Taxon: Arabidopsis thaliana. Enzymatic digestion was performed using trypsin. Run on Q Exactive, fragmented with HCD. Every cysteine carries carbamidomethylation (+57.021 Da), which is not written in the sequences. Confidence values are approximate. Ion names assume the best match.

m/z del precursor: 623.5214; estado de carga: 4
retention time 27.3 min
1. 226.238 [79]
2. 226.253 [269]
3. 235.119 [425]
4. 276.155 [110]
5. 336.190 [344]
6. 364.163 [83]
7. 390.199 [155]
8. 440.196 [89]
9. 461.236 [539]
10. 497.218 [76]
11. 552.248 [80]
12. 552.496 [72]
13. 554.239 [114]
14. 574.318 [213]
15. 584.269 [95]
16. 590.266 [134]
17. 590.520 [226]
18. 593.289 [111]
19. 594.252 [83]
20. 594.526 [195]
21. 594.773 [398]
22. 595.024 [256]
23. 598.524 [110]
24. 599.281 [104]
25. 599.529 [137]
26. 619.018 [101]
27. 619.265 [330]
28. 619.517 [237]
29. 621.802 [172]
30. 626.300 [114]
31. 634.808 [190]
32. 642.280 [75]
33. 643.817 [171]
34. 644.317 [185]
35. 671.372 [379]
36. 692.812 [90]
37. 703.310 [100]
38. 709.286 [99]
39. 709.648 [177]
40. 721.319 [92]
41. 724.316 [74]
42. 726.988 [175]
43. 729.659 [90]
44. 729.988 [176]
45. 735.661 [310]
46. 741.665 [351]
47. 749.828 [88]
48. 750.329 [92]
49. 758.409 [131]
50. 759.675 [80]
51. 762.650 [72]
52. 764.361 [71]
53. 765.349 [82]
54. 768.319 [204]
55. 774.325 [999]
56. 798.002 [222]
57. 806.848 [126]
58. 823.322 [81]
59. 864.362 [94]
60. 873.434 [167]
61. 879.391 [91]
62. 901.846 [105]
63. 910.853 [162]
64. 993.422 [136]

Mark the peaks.
276.155 [y2] | 390.199 [y3] | 461.236 [y4] | 574.318 [y5] | 671.372 [y6] | 336.190 [y6²⁺] | 758.409 [y7] | 873.434 [y8] | 642.280 [y11²⁺] | 749.828 [y13²⁺] | 806.848 [y14²⁺] | 864.362 [y15²⁺] | 774.325 [y20³⁺] | 798.002 [y21³⁺] | 764.361 [b7] | 879.391 [b8] | 440.196 [b8²⁺] | 993.422 [b9] | 497.218 [b9²⁺] | 554.239 [b10²⁺] | 910.853 [b16²⁺] | 593.289 [y11-H3PO4²⁺] | 643.817 [y12-H3PO4²⁺] | 901.846 [b16-H2O²⁺] | 619.018 [prec-H2O⁴⁺] | 619.265 [prec-NH3⁴⁺] | 235.119 [PH internal] | 364.163 [PHE internal] | 594.252 [PHETE internal] | 619.517 [prec-NH3⁴⁺+i] | 644.317 [y12-H3PO4²⁺+i] | 750.329 [y13²⁺+i]

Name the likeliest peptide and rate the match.
VAPHETEDNNTS(+79.97)DKDSPIANEK
Probability correct: 0.98

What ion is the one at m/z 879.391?
What appears at m/z 879.391 is b8, namely the first 8 residues (VAPHETED), charge 1+.